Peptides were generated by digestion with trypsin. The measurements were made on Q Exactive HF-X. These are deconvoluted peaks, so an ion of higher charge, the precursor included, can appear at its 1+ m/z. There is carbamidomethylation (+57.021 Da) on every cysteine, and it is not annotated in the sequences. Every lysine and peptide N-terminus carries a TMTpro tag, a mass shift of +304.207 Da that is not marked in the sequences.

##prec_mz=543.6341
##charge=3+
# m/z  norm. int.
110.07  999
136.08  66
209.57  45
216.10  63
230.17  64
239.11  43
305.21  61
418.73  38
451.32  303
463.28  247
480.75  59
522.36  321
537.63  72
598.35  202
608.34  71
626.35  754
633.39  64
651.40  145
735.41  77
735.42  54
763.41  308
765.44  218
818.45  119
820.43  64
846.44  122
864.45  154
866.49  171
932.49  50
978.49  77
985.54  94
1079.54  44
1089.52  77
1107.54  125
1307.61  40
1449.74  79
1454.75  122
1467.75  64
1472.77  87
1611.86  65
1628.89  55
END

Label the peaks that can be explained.
451.32: y1; 522.36: y2; 651.40: y3; 765.44: y4; 866.49: y5; 463.28: b2; 626.35: b3; 763.41: b4; 864.45: b5; 978.49: b6; 1107.54: b7; 633.39: y3-H2O; 985.54: y6-H2O; 608.34: b3-H2O; 846.44: b5-H2O; 480.75: b6-H2O^2; 1089.52: b7-H2O; 598.35: a3; 735.41: a4; 1079.54: a7; 537.63: precursor-H2O^3; 1628.89: precursor; 216.10: internal TN; 239.11: internal HT; 110.07: Imm-H; 136.08: Imm-Y; 305.21: whole tag

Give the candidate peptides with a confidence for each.
GTYHTNEAK 0.99

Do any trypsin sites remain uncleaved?
None.

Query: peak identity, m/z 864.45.
Ion b5 is the peak at m/z 864.45: the first 5 residues (GTYHT), charge 1+.